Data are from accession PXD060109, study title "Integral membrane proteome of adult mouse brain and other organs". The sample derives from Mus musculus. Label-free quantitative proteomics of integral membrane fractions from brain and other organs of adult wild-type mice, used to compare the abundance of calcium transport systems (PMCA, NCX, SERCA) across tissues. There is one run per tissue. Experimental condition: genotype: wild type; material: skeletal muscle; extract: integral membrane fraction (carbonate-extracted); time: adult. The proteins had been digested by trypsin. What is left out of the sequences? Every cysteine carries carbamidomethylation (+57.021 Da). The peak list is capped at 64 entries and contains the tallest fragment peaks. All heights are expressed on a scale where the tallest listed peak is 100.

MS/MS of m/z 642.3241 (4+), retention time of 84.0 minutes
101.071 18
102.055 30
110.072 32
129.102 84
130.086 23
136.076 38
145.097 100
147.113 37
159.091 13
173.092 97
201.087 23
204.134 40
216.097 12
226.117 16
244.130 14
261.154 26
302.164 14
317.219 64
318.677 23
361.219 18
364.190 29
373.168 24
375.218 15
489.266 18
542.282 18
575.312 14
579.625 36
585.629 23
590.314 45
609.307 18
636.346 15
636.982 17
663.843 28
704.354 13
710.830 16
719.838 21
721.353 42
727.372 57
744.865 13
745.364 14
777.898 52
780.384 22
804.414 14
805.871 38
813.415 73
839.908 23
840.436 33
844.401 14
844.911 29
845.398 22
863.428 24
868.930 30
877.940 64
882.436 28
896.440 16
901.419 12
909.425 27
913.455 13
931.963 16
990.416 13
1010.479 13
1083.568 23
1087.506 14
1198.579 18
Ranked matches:
- KIQHELEEAEERADIAESQVNK (50%)
- KLQHELEEAEERADIAESQVNK (50%)
I/L variants: identical fragment masses.
Measured neutral mass: 2565.267 Da
What each peak is for the first candidate: {"101.071": "immonium Q", "102.055": "immonium E", "110.072": "immonium H", "129.102": "y1-H2O", "130.086": "y1-NH3", "147.113": "y1", "244.130": "y2-NH3", "261.154": "y2", "318.677": "b5++", "375.218": "b6++", "575.312": "y5", "636.346": "b5", "704.354": "y6", "744.865": "y13++", "745.364": "y13++ 13C", "780.384": "y14++", "839.908": "b14++", "844.911": "y15++", "896.440": "b15++", "909.425": "y16++", "931.963": "b16++"}